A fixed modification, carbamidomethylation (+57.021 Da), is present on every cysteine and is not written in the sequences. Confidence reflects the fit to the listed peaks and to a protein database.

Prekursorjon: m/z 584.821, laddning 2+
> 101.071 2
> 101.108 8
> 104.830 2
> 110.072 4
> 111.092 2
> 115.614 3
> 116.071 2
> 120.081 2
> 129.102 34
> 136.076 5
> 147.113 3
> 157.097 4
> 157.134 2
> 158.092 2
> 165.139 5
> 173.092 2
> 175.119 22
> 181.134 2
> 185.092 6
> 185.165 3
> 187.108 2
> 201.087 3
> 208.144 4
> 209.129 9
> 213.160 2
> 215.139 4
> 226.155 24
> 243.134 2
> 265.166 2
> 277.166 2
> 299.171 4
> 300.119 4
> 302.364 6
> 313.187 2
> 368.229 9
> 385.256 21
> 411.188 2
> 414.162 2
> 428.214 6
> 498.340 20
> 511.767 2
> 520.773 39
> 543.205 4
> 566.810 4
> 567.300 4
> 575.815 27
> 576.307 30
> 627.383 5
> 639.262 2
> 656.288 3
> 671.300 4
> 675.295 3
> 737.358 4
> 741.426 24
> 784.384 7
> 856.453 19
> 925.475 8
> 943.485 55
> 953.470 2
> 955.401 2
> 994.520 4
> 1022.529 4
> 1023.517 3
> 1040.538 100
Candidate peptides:
  KPSDNELPIR | very strong, 99%
Chemical formula: C50H85N15O17 | Matched intensity: 81% | Bond coverage: 8 of 9 | Protein match: N,N'-diacetyllegionaminic acid synthase (neuB, Q5ZXH9) | Organism: Legionella pneumophila | Stretches of unproven order: P8-I9
Interpreted peaks: 101.108 a1 | 157.097 internal-PS-CO | 158.092 y1-NH3 | 175.119 y1 | 185.092 internal-PS | 208.144 b2-H2O | 209.129 b2-NH3 | 215.139 internal-EL-CO | 226.155 b2 | 243.134 internal-EL | 300.119 internal-PSD | 313.187 b3 | 368.229 y3-NH3 | 385.256 y3 | 411.188 b4-NH3 | 414.162 internal-PSDN | 428.214 b4 | 498.340 y4 | 511.767 y9-H2O++ | 520.773 y9++ | 543.205 internal-PSDNE | 575.815 parent-H2O++ | 576.307 parent-NH3++ | 627.383 y5 | 656.288 internal-PSDNEL | 671.300 b6 | 741.426 y6 | 784.384 b7 | 856.453 y7 | 925.475 y8-H2O | 943.485 y8 | 994.520 b9 | 1022.529 y9-H2O | 1023.517 y9-NH3 | 1040.538 y9

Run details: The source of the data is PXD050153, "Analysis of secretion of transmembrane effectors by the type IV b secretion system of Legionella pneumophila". Biological source: Legionella pneumophila. Digestion enzyme: trypsin. For these measurements the instrument was Q Exactive and fragmentation was done by HCD.